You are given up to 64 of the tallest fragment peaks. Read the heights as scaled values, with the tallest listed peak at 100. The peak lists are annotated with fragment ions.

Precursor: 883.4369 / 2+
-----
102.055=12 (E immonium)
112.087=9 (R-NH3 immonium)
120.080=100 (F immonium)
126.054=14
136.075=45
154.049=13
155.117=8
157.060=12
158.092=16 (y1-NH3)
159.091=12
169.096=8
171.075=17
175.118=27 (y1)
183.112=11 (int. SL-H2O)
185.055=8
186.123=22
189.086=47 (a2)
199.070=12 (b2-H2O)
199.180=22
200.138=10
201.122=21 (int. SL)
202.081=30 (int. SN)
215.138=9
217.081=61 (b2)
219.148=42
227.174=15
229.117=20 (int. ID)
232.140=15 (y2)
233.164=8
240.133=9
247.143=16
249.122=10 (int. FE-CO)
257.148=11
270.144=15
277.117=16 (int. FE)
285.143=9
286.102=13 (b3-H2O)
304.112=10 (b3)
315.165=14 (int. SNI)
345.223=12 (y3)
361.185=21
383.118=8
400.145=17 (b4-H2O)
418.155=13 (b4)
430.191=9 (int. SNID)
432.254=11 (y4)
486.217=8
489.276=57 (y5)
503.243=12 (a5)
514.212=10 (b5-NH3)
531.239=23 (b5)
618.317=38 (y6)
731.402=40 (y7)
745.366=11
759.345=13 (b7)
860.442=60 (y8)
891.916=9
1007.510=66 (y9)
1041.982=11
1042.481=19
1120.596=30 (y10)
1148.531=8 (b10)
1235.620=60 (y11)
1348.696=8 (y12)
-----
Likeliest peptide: SESNIDLFEIEGSLGR
ID confidence: 99%
Alternatives: none
Formula: C75H120N20O29 | Mass error: +3.5 ppm | Share of listed intensity explained: 69% | Organism: Brugia malayi | Residues whose order the peaks leave open: S1-E2

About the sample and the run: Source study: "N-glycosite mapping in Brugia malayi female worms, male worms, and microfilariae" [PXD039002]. Organism: Brugia malayi. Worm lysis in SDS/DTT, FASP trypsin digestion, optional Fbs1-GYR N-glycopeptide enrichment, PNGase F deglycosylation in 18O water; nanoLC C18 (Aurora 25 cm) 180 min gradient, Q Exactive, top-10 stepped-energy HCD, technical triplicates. Experimental condition: material: microfilariae; time: microfilariae; treatment: PNGase F deglycosylation in 18O water; extract: total tryptic peptides (no enrichment). Proteins were proteolysed with trypsin. Mass spectrometer Q Exactive, fragmentation HCD.